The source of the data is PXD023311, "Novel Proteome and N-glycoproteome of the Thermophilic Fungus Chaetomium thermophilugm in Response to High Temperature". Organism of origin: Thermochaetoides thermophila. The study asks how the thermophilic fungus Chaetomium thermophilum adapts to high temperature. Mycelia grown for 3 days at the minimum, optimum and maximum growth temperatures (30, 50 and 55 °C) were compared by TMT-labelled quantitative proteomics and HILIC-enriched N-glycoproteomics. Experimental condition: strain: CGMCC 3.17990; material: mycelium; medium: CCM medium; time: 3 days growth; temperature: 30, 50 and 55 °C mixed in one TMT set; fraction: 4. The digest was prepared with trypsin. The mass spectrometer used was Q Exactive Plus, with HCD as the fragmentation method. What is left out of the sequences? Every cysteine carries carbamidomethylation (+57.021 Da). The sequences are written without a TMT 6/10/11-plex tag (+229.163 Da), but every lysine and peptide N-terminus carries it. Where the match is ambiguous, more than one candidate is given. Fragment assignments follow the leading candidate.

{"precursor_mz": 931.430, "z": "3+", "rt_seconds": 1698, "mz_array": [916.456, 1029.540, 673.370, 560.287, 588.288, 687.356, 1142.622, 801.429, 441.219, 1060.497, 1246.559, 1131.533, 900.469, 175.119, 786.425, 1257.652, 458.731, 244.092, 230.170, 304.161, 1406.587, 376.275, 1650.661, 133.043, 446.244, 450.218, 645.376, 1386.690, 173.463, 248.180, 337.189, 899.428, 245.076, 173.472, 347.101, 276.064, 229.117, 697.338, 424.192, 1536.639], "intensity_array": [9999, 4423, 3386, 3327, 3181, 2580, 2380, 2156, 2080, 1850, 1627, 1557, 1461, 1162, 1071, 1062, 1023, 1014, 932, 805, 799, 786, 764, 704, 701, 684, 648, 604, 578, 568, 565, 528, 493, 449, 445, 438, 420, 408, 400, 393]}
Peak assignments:
175.12 → y1
304.16 → y2
441.22 → y3
588.29 → y4
687.36 → y5
786.43 → y6
900.47 → y7
1060.50 → y8
1131.53 → y9
1246.56 → y10
1406.59 → y11
1650.66 → y13
446.24 → b2
560.29 → b3
673.37 → b4
801.43 → b5
916.46 → b6
1029.54 → b7
1142.62 → b8
1257.65 → b9
1386.69 → b10
424.19 → y3-NH3
899.43 → b6-NH3
645.38 → a4
229.12 → int DL
244.09 → int EN
245.08 → int DE
276.06 → int CN[+0.9840]
347.10 → int CN[+0.9840]A
133.04 → immonium C(cam)
230.17 → cleaved tag
Best candidate: SENLQDLIDECN[+0.9840]ACNVVFHER (firm, 99%)
Monoisotopic mass: 2791.2744 Da
Source protein: calcium/calmodulin-dependent protein kinase (CTHT_0057770, G0SCM6)
Position in protein: 222-242
Observed mass: 2791.268 Da
Order not shown by the fragments: S1-E2